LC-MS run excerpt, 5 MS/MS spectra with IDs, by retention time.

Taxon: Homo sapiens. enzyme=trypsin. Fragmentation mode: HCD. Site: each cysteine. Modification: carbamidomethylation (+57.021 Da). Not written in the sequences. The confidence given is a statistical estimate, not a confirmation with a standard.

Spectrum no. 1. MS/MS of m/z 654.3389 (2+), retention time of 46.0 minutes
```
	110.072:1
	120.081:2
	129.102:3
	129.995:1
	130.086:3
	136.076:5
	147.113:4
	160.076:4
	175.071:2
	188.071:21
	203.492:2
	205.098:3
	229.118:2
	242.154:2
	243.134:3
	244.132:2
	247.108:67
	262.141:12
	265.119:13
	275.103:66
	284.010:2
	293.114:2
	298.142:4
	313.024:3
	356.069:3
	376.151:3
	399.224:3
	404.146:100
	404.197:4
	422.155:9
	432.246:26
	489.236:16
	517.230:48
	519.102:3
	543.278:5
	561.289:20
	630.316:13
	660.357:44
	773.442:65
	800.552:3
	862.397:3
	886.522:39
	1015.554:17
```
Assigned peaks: y1 at 147.113 | y2 at 262.141 | y4 at 432.246 | y5 at 561.289 | y6 at 660.357 | y7 at 773.442 | y8 at 886.522 | b2 at 293.114 | b3 at 422.155 | y1-H2O at 129.102 | y1-NH3 at 130.086 | y2-H2O at 244.132 | y5-H2O at 543.278 | b2-H2O at 275.103 | b3-H2O at 404.146 | b4-H2O at 517.230 | b5-H2O at 630.316 | a2 at 265.119 | internal-VE at 229.118 | internal-EI at 243.134 | internal-IVEG at 399.224 | immonium Y at 136.076
Match: [+42.0106]-SYEIIVEGIDK [secure, 99%]
Precursor error: -1.8 ppm
Explained intensity: 74%
Order not shown by the fragments: S1-Y2, G8-I9

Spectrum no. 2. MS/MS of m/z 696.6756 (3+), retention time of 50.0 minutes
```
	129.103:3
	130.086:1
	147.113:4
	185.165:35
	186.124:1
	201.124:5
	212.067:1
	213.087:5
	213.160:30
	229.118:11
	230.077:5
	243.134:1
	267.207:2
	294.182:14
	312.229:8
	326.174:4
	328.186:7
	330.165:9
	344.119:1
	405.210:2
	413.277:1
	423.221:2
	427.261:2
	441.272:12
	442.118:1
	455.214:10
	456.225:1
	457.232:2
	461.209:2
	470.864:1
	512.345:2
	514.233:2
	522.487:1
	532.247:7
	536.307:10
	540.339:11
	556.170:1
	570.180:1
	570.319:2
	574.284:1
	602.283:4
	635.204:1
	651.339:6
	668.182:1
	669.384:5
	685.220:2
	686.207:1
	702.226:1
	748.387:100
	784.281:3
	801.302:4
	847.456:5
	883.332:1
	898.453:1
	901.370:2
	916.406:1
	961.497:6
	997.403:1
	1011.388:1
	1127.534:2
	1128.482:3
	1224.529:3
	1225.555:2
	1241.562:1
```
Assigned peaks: y1 at 147.113 | y2 at 294.182 | y3 at 423.221 | y4 at 536.307 | y5 at 651.339 | y5 2+ at 326.174 | y6 at 748.387 | y7 at 847.456 | y8 at 961.497 | b2 at 213.160 | b3 at 312.229 | b4 at 441.272 | b5 at 540.339 | b6 at 669.384 | b8 at 898.453 | b10 at 1127.534 | b11 at 1241.562 | y1-H2O at 129.103 | y1-NH3 at 130.086 | y3-H2O at 405.210 | b11-NH3 at 1224.529 | a2 at 185.165 | a4 at 413.277 | a5 at 512.345 | internal-VE-CO at 201.124 | internal-PD at 213.087 | internal-VE at 229.118 | internal-DN at 230.077 | internal-LE at 243.134 | internal-VEV at 328.186 | internal-DNN at 344.119 | internal-PDLE at 455.214 | internal-VEVE at 457.232 | internal-PDLEF at 602.283
Match: VIVEVEDNNDNVPDLEFK [secure, 99%]
Precursor error: -0.4 ppm
Explained intensity: 84%
Order not shown by the fragments: V1-I2, D7-N8, N9-D10

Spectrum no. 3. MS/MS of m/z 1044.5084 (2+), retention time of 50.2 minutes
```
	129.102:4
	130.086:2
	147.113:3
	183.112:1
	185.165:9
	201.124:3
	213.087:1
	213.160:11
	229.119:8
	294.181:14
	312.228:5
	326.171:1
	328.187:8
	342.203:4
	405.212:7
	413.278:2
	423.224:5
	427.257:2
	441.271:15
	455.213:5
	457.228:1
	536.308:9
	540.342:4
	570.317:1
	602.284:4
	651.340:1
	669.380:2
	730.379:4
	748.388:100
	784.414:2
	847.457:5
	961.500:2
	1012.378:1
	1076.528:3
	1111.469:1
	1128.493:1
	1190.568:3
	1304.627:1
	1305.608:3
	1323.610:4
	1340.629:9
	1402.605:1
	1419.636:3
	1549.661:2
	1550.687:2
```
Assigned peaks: y1 at 147.113 | y2 at 294.181 | y3 at 423.224 | y4 at 536.308 | y5 at 651.340 | y6 at 748.388 | y7 at 847.457 | y8 at 961.500 | y9 at 1076.528 | y10 at 1190.568 | y11 at 1304.627 | y12 at 1419.636 | b2 at 213.160 | b3 at 312.228 | b4 at 441.271 | b5 at 540.342 | b6 at 669.380 | b7 at 784.414 | b12 at 1340.629 | y1-H2O at 129.102 | y1-NH3 at 130.086 | y3-H2O at 405.212 | y6-H2O at 730.379 | y12-NH3 at 1402.605 | b12-NH3 at 1323.610 | a2 at 185.165 | a4 at 413.278 | internal-VE-CO at 201.124 | internal-PD at 213.087 | internal-VE at 229.119 | internal-PDL at 326.171 | internal-VEV at 328.187 | internal-IVE at 342.203 | internal-PDLE at 455.213 | internal-VEVE at 457.228 | internal-PDLEF at 602.284
Match: VIVEVEDNNDNVPDLEFK [secure, 99%]
Precursor error: -1.7 ppm
Explained intensity: 95%
Order not shown by the fragments: V1-I2

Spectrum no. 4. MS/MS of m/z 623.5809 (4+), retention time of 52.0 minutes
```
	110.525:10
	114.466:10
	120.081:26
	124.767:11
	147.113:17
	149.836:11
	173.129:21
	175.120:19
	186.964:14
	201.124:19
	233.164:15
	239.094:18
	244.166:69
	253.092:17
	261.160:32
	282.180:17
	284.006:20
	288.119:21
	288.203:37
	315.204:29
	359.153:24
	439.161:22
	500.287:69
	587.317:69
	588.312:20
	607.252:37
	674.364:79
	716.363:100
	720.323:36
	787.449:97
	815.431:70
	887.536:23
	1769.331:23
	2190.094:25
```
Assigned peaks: y1 at 147.113 | y2 at 244.166 | y3 at 315.204 | y5 at 500.287 | y6 at 587.317 | y7 at 716.363 | y8 at 815.431 | b2 at 253.092 | b4 at 439.161 | b6 at 607.252 | b7 at 720.323 | internal-TV-CO at 173.129 | internal-TV at 201.124 | internal-PAL at 282.180
Match: DHGEPALTATATVLVSLVESGQAPK [probable, 90%]
Precursor error: -0.8 ppm
Explained intensity: 53%
Order not shown by the fragments: D1-H2, G3-E4, P5-A6, T8-L17, G21-Q22

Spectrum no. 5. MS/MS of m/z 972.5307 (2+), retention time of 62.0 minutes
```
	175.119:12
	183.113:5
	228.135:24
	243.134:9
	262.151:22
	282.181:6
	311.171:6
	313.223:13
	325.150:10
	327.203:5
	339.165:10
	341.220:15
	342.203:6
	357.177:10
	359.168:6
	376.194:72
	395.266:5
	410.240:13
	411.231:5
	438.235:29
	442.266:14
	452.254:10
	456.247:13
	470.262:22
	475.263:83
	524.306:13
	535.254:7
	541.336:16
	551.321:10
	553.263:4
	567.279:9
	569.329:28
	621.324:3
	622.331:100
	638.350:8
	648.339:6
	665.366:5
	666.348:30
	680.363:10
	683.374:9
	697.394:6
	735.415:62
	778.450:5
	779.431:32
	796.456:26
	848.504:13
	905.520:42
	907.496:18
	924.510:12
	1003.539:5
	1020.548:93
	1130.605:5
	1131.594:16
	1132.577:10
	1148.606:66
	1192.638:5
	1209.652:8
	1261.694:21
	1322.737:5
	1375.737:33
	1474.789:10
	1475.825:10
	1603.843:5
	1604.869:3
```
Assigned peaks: y1 at 175.119 | y2 at 262.151 | y3 at 376.194 | y4 at 475.263 | y5 at 622.331 | y6 at 735.415 | y7 at 848.504 | y8 at 905.520 | y9 at 1020.548 | y10 at 1148.606 | y11 at 1261.694 | y12 at 1375.737 | y13 at 1474.789 | y14 at 1603.843 | b3 at 228.135 | b4 at 341.220 | b5 at 470.262 | b6 at 569.329 | b7 at 683.374 | b8 at 796.456 | b9 at 924.510 | b12 at 1209.652 | b13 at 1322.737 | y3-NH3 at 359.168 | y10-H2O at 1130.605 | b5-H2O at 452.254 | b6-H2O at 551.321 | b7-H2O at 665.366 | b7-NH3 at 666.348 | b8-H2O at 778.450 | b8-NH3 at 779.431 | b9-NH3 at 907.496 | a4 at 313.223 | a5 at 442.266 | a6 at 541.336 | internal-LE at 243.134 | internal-VNL at 327.203 | internal-LEV at 342.203 | internal-LQN[+0.9840] at 357.177 | internal-LEVN at 456.247
Match: GGLLEVNLQN[+0.9840]GILFVNSR [secure, 99%]
Precursor error: -0.4 ppm
Explained intensity: 83%
Order not shown by the fragments: G1-L3